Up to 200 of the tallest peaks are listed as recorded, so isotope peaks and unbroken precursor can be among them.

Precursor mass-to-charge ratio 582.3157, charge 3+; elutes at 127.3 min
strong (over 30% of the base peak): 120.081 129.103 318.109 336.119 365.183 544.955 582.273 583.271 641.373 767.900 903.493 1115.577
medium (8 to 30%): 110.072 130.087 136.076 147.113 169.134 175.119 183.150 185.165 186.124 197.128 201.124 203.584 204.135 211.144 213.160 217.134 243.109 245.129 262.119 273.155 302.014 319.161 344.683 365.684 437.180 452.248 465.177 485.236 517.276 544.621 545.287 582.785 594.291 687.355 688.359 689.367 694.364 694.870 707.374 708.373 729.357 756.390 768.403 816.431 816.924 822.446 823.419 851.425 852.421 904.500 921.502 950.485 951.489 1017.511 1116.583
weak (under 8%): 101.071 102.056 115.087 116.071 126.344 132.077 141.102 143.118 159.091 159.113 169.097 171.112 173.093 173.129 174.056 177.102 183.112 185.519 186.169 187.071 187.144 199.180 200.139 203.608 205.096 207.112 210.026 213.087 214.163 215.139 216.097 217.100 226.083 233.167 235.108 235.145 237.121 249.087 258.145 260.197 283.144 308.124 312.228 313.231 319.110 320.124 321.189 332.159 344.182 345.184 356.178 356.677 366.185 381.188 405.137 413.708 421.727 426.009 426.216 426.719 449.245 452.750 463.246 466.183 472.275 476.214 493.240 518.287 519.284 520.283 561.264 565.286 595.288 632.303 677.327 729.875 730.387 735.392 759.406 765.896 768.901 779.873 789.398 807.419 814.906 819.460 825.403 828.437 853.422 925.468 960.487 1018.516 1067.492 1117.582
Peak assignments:
* 147.11 = y(1) +K
* 493.24 = y(3) +W(diox)Q
* 594.29 = y(4) +T
* 707.37 = y(5) +I
* 903.49 = y(7) +PV
* 452.25 = y(7)++
* 1115.58 = y(9) +PD
* 694.36 = y(12)++ +SGK
* 463.25 = y(12)+++
* 767.90 = y(13)++ +F
* 816.43 = y(14)++ +P
* 544.62 = y(14)+++
* 211.14 = b(2) +IP
* 421.73 = b(8)++
* 129.10 = y(1)-H2O
* 130.09 = y(1)-NH3
* 258.15 = y(2)-NH3
* 476.21 = y(3)-NH3
* 807.42 = y(14)-H2O++
* 183.15 = a(2)
* 273.16 = SGK internal
* 332.16 = PFS internal
* 517.28 = PFSGK internal
* 561.26 = ITW(diox)Q internal
* 101.07 = immonium Q
* 120.08 = immonium F
* 159.09 = immonium W
* 452.75 = y(7)++ isotope
* 544.96 = y(14)+++ isotope
* 545.29 = y(14)+++ 2nd isotope
* 595.29 = y(4) isotope
* 694.87 = y(12)++ isotope
* 708.37 = y(5) isotope
* 768.40 = y(13)++ isotope
* 768.90 = y(13)++ 2nd isotope
* 904.50 = y(7) isotope
* 1116.58 = y(9) isotope
* 1117.58 = y(9) 2nd isotope
Ranked matches:
  IPFSGKPDPVITW(diox)QK, probability 90%
PTMs: dioxidation on W13
Calculated mass: 1743.9196 Da
Mass error: +3.3 ppm
Bonds covered: 9 of 14
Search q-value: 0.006
Neutral mass: 1743.925 Da
Order not shown by the fragments: S4-K6, P7-D8, P9-V10, W13-Q14

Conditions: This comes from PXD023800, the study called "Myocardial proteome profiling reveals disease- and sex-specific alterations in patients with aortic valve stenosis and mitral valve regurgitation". The biological material was derived from Homo sapiens. Sample details: run type: pooled QC; method: Q Exactive HF-X, label-free data-dependent acquisition, unfractionated. Peptides were produced with trypsin as the protease. Fragmentation type: HCD.